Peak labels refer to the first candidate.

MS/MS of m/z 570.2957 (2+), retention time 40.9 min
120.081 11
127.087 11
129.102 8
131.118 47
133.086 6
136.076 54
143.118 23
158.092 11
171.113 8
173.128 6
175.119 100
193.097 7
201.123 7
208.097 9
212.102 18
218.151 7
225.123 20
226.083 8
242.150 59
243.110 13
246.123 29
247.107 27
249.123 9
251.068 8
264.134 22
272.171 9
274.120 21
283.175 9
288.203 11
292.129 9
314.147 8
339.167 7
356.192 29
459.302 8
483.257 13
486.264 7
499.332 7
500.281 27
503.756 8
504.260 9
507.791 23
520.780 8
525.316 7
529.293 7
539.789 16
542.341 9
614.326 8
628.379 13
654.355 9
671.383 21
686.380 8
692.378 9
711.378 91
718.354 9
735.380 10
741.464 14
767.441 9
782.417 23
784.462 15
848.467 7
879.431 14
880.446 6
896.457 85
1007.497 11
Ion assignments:
- y1, 175.119
- y2, 288.203
- y3, 459.302
- y5, 735.380
- y6, 848.467
- b2, 292.129
- y1-NH3, 158.092
- y4-CH4SO, 542.341
- y5-CH4SO, 671.383
- y5-NH3, 718.354
- y6-CH4SO, 784.462
- b2-H2O, 274.120
- a2, 264.134
- Y immonium, 136.076
Plausible peptides:
- QYIEM[+15.9949]K[+43.0058]IR (prob. 90%)
Modifications: oxidation on M5 and carbamylation on K6
Precursor mass error: -3.2 ppm
Intensity explained: 27%
Backbone bonds with an ion: 5 of 7
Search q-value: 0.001
Source protein: DNA topoisomerase 1 (topA, A0A918UKD9)
Location: 490-497
Species: Echinicola pacifica
Observed mass: 1138.577 Da

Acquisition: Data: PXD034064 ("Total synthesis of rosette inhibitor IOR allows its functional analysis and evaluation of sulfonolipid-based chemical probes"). The protease used was trypsin.